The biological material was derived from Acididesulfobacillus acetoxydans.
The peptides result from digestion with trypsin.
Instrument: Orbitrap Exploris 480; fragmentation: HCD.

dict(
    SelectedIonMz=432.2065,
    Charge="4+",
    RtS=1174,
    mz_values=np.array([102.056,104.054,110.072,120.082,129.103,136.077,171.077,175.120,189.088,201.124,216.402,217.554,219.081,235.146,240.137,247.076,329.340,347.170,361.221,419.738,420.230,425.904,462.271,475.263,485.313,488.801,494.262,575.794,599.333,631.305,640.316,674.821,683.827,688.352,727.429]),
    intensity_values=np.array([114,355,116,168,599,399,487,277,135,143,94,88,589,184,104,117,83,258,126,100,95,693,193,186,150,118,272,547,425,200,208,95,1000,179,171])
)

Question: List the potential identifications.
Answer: IDMSEYMEKHTVSR, probability 0.99

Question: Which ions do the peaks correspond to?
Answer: {"683.827": "y11^2", "219.081": "int. MS", "575.794": "y9^2", "599.333": "y5", "136.077": "Imm-Y", "104.054": "Imm-M", "175.120": "y1", "494.262": "y8^2", "640.316": "y10^2", "631.305": "y10-18^2", "462.271": "y4", "727.429": "y6", "201.124": "a2", "361.221": "y3", "247.076": "int. DM", "110.072": "Imm-H", "102.056": "Imm-E", "419.738": "y7-18^2", "420.230": "y7-17^2", "674.821": "y11-18^2"}

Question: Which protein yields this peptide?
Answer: ATP-dependent Clp protease ATP-binding subunit signature (DEACI_0692, A0A8S0VVS2), residues 581 to 594.

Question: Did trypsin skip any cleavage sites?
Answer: After K9; 1 in total.